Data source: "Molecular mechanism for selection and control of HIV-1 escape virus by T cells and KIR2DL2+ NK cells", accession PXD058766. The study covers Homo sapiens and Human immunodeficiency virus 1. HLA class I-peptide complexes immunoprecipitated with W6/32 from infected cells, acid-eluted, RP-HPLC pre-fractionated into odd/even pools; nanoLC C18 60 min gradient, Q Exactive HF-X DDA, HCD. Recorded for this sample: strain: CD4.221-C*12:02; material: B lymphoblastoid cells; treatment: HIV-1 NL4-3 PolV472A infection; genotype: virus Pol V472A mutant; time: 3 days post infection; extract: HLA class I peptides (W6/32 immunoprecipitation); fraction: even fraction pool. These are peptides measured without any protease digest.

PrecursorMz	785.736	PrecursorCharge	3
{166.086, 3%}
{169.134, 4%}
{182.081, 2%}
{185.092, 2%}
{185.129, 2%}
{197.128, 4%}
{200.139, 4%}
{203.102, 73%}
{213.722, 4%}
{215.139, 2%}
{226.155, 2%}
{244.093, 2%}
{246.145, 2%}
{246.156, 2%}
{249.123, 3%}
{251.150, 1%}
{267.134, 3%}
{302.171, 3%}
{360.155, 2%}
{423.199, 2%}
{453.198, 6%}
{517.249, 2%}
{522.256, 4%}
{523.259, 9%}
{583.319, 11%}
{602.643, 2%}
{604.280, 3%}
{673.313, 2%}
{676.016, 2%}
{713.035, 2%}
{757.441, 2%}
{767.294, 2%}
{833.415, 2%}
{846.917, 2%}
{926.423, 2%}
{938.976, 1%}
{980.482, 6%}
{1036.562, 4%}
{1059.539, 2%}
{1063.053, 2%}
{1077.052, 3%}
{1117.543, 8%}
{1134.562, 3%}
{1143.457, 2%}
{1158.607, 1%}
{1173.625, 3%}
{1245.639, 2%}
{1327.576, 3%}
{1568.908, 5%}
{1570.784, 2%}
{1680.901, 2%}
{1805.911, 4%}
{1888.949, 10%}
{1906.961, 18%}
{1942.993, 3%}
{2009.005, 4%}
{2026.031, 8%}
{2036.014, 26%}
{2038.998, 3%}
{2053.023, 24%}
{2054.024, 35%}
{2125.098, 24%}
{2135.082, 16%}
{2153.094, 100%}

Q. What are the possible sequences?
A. LPRTDYSFHKFHYLTFVPS
Reliability: secure
Close rivals: none

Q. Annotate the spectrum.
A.
* 169.134 = int. VP-CO
* 185.092 = y(2)-H2O
* 197.128 = int. VP
* 203.102 = y(2)
* 215.139 = int. LT
* 249.123 = int. TF
* 302.171 = y(3)
* 583.319 = b(5)
* 833.415 = b(7)
* 846.917 = b(13)^2+
* 980.482 = b(8)
* 1077.052 = b(17)^2+
* 1117.543 = b(9)
* 1245.639 = b(10)
* 1805.911 = b(14)
* 1888.949 = b(15)-H2O
* 1906.961 = b(15)
* 2026.031 = a(16)
* 2036.014 = b(16)-H2O
* 2054.024 = b(16)
* 2125.098 = a(17)
* 2135.082 = b(17)-H2O
* 2153.094 = b(17)

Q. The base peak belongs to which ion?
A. Identity of m/z 2153.094: b(17) - the first 17 residues (LPRTDYSFHKFHYLTFV), charge 1+.

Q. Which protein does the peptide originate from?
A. HLA class II histocompatibility antigen, DP alpha 1 chain (HLA-DPA1, P20036, Homo sapiens), residues 169 to 187.